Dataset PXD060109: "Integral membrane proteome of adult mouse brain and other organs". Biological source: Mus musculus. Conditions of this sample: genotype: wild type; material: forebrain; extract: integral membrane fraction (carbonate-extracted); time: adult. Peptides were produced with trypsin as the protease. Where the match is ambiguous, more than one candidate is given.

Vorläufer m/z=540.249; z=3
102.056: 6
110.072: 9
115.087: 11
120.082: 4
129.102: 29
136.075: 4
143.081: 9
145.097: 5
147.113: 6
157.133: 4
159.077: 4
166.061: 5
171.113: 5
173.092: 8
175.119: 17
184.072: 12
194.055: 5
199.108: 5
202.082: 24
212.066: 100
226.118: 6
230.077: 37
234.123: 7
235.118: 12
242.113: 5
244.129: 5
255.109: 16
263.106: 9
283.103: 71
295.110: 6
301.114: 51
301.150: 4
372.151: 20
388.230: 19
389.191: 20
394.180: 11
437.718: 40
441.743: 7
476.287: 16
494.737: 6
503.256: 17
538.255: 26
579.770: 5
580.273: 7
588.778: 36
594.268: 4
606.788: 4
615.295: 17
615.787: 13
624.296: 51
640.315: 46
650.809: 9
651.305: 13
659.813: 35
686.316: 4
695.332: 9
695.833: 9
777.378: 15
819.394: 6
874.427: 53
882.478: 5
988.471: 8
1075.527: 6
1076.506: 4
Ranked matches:
1. (fo)-GGSAAATSNPHHDNVR, probability 90%
Mods: formylation on the N-terminus | Organism: Mus musculus | Observed mass: 1617.725 Da | Stretches of unproven order: G1-S3, N14-V15
Ions assigned:
102.056: 6 [unknown]
110.072: 9 [imm. H]
115.087: 11 [internal-AA-28]
120.082: 4 [unknown]
129.102: 29 [unknown]
136.075: 4 [unknown]
143.081: 9 [internal-AA]
145.097: 5 [internal-AT-28]
147.113: 6 [unknown]
157.133: 4 [unknown]
159.077: 4 [internal-SA]
166.061: 5 [unknown]
171.113: 5 [unknown]
173.092: 8 [internal-AT]
175.119: 17 [y1]
184.072: 12 [unknown]
194.055: 5 [unknown]
199.108: 5 [unknown]
202.082: 24 [a3]
212.066: 100 [b3-18]
226.118: 6 [internal-AAT-18]
230.077: 37 [b3]
234.123: 7 [unknown]
235.118: 12 [internal-PH]
242.113: 5 [unknown]
244.129: 5 [internal-AAT]
255.109: 16 [unknown]
263.106: 9 [unknown]
283.103: 71 [b4-18]
295.110: 6 [unknown]
301.114: 51 [b4]
301.150: 4 [internal-SAAA]
372.151: 20 [b5]
388.230: 19 [y3]
389.191: 20 [y6^2]
394.180: 11 [unknown]
437.718: 40 [y7^2]
441.743: 7 [unknown]
476.287: 16 [unknown]
494.737: 6 [y8^2]
503.256: 17 [y4]
538.255: 26 [y9^2]
579.770: 5 [y10-18^2]
580.273: 7 [y10-18^2 13C]
588.778: 36 [y10^2]
594.268: 4 [unknown]
606.788: 4 [unknown]
615.295: 17 [y11-18^2]
615.787: 13 [y11-17^2]
624.296: 51 [y11^2]
640.315: 46 [y5]
650.809: 9 [y12-18^2]
651.305: 13 [y12-17^2]
659.813: 35 [y12^2]
686.316: 4 [unknown]
695.332: 9 [y13^2]
695.833: 9 [y13^2 13C]
777.378: 15 [y6]
819.394: 6 [unknown]
874.427: 53 [y7]
882.478: 5 [unknown]
988.471: 8 [y8]
1075.527: 6 [unknown]
1076.506: 4 [unknown]